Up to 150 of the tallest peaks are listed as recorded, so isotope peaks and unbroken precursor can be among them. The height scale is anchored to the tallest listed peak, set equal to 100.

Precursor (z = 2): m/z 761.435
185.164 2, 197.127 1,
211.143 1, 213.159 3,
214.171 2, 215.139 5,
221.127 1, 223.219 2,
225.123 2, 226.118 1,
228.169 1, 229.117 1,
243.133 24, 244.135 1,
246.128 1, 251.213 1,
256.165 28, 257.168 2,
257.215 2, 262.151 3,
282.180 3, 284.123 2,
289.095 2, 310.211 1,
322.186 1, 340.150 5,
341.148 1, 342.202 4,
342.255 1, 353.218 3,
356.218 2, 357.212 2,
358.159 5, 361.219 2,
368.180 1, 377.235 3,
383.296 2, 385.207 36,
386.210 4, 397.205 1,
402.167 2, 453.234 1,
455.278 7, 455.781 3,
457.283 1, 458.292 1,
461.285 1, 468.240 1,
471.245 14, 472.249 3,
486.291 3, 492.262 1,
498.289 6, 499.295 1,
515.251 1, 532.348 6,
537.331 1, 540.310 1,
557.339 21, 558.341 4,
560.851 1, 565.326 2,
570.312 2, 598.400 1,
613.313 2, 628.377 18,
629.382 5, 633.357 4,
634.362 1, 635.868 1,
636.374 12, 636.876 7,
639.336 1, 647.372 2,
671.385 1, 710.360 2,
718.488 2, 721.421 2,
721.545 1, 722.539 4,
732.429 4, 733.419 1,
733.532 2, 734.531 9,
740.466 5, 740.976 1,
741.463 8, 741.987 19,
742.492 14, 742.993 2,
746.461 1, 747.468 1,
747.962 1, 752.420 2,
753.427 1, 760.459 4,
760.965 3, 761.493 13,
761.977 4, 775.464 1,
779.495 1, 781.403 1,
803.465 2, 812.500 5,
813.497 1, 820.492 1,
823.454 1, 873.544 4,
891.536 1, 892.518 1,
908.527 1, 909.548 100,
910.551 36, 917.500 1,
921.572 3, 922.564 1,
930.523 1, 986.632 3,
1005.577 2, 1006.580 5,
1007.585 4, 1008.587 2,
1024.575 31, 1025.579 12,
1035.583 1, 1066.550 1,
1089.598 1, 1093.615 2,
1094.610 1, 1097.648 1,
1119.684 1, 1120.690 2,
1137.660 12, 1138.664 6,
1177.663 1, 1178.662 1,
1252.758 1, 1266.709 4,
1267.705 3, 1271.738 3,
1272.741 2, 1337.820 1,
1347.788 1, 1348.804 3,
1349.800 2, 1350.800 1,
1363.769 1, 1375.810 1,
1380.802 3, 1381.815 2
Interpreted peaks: y2 +SR = 262.151 | y3 +V = 361.219 | y5 +PV = 557.339 | y6 +A = 628.377 | y7 +L = 741.463 | y8 +A = 812.500 | y9 +P = 909.548 | y9++ = 455.278 | y10 +D = 1024.575 | y11 +L = 1137.660 | y12 +E = 1266.709 | b2 +(carb)-VL = 256.165 | b3 +E = 385.207 | b4 +L = 498.289 | b5 +D = 613.313 | b7 +PA = 781.403 | y5-NH3 = 540.310 | y9-H2O = 891.536 | y9-NH3 = 892.518 | a2 = 228.169 | a3 = 357.212 | prec-H2O++ = 752.420 | int PV = 197.127 | int LE-CO = 215.139 | int LE-H2O = 225.123 | int LD = 229.117 | int LE = 243.133 | int PAL = 282.180 | int DPA = 284.123 | int ELD-H2O = 340.150 | int PALA = 353.218 | int LEL = 356.218 | int ELD = 358.159 | int LDPA = 397.205 | int LELD = 471.245 | int LE 13C = 244.135 | b2 13C = 257.168 | b3 13C = 386.210 | y9++ 13C = 455.781 | int LELD 13C = 472.249 | b4 13C = 499.295 | y5 13C = 558.341 | y6 13C = 629.382 | y8 13C = 813.497 | y9 13C = 910.551 | y10 13C = 1025.579 | y11 13C = 1138.664 | y12 13C = 1267.705
Top candidate: (carb)-VLELDPALAPVVSR
Confidence: 0.99
Competing matches: none in contention
Modifications: carbamylation on the N-terminus; Monoisotopic mass: 1520.8562 Da; Intensity explained: 65%; From protein: AH receptor-interacting protein (AIP, O00170); Precursor neutral mass: 1520.855 Da; Residues whose order the peaks leave open: V1-L2, P10-V11, S13-R14

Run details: The material is from Homo sapiens. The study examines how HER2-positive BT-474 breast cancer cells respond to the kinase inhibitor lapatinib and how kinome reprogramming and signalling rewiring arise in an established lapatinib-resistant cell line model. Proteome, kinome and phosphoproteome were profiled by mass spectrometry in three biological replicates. Proteins were proteolysed with trypsin. Fragmented by HCD.